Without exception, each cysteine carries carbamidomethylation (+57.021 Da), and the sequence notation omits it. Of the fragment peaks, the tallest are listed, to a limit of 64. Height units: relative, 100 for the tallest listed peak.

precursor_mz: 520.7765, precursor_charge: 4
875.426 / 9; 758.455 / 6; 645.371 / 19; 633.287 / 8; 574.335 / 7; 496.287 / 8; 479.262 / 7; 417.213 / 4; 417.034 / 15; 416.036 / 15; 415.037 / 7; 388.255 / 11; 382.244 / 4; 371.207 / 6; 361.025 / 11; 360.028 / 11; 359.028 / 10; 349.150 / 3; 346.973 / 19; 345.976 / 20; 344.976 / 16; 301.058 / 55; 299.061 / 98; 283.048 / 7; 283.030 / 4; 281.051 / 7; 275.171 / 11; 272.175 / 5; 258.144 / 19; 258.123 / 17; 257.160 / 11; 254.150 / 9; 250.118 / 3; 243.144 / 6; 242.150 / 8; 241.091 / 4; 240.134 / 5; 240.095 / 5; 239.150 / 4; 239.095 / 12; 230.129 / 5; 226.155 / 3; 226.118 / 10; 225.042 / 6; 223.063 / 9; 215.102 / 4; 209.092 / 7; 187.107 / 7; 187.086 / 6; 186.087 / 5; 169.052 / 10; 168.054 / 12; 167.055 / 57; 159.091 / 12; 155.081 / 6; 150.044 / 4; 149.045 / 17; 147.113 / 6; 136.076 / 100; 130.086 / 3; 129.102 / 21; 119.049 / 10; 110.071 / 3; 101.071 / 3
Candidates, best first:
#1 NKPGVYTDVANYLAWIQK, high
Monoisotopic mass: 2079.0789 Da; From protein: Coagulation factor XII (F12, Q80YC5); Location: 576-593; Organism: Mus musculus
Fragment annotation:
147.11	y(1)
275.17	y(2)
388.26	y(3)
574.34	y(4)
645.37	y(5)
758.46	y(6)
243.14	b(2)
496.29	b(5)
875.43	b(8)
129.10	y(1)-H2O
130.09	y(1)-NH3
257.16	y(2)-H2O
258.14	y(2)-NH3
226.12	b(2)-NH3
479.26	b(5)-NH3
240.13	b(5)-NH3^2
254.15	int(PGV)
349.15	int(ANY)
371.21	int(LAW)
382.24	int(KPGV)
417.21	int(PGVY)
633.29	int(PGVYTD)
101.07	imm(Q)
136.08	imm(Y)
159.09	imm(W)

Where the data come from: The sample analysed here came from Mus musculus. Sample conditions: strain: CD1; material: plasma; extract: heparin-bound fraction; health: normal pancreas. Protease for the digest: trypsin. Spectra from Q Exactive.